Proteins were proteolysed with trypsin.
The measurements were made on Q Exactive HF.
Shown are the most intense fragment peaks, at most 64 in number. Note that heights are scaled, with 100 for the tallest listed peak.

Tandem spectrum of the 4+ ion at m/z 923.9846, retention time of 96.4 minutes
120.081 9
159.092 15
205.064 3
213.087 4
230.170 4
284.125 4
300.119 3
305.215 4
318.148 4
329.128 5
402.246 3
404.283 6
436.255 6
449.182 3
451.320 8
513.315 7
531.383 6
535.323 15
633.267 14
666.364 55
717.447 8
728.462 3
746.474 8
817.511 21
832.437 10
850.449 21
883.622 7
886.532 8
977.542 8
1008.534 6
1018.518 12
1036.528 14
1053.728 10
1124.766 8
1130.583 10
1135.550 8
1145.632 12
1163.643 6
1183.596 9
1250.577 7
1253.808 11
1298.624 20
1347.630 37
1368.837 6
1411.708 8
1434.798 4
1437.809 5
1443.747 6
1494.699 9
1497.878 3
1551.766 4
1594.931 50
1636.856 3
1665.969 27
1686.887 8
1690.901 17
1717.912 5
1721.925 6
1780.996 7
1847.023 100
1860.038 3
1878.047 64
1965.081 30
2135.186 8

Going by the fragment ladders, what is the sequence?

Since the precursor at m/z 923.9846 has charge 4+, its neutral mass is 3691.909 Da.

Starting from water plus a proton (19.018), the y series reads from the C-terminus:
y1 451.320: +432.302 = K(+304.21)
y2 883.622: +432.302 = K(+304.21)
y4 1053.728: +170.106 = a gap that may be A + V, or G + L/I (this step gives no order)
y5 1124.766: +71.038 = A
y6 1253.808: +129.042 = E
y7 1368.837: +115.029 = D
y8 1497.878: +129.041 = E
y9 1594.931: +97.053 = P
y10 1665.969: +71.038 = A
y11 1780.996: +115.027 = D
y12 1878.047: +97.051 = P
y13 1965.081: +87.034 = S
y15 2135.186: +170.105 = a gap that may be A + V, or G + L/I (this step gives no order)
How far from the last y ion to MH+? 1557.73 = unidentified residues

Take a proton (1.007) as the start and read the b series from the N-terminus:
b1 436.255: +435.248 = M with the terminal +304.21
b2 535.323: +99.068 = V
b3 666.364: +131.041 = M
b5 850.449: +184.085 = a gap that may be P + S (this step gives no order)
b6 1036.528: +186.079 = W
b7 1183.596: +147.068 = F
b8 1298.624: +115.028 = D
b9 1411.708: +113.084 = L/I

The complement of y 2135.186 lies 147.03 from b 1411.708: M(+15.99)

Together the steps give [TMTpro]-MVM(184.085 Da)WFDLM[Oxidation](170.105 Da)SPDAPEDEA(170.106 Da)K[TMTpro]K[TMTpro], with each open stretch written as its mass. Any L could be I.

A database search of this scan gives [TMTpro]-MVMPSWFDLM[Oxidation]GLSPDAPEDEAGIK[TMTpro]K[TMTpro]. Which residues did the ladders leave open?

Gap 184.085 -> PS (184.085)
Gap 170.105 -> GL (170.106)
Gap 170.106 -> GI (170.106)
The whole peptide comes to 3691.912 Da, against 3691.909 measured.

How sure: 0.99
Annotation: y1 451.320, y2 883.622, y4 1053.728, y5 1124.766, y6 1253.808, y7 1368.837, y8 1497.878, y9 1594.931, y10 1665.969, y11 1780.996, y12 1878.047, y13 1965.081, y15 2135.186, b1 436.255, b2 535.323, b3 666.364, b5 850.449, b6 1036.528, b7 1183.596, b8 1298.624, b9 1411.708, y12-H2O 1860.038, b5-H2O 832.437, b6-H2O 1018.518, b11-CH4SO 1551.766, a6 1008.534, M[Oxidation]G internal 205.064, PD internal 213.087, PDA internal 284.125, SPD internal 300.119, LM[Oxidation]G internal 318.148, WFD internal 449.182, PSWFD internal 633.267, imm. F 120.081, imm. W 159.092, whole tag 305.215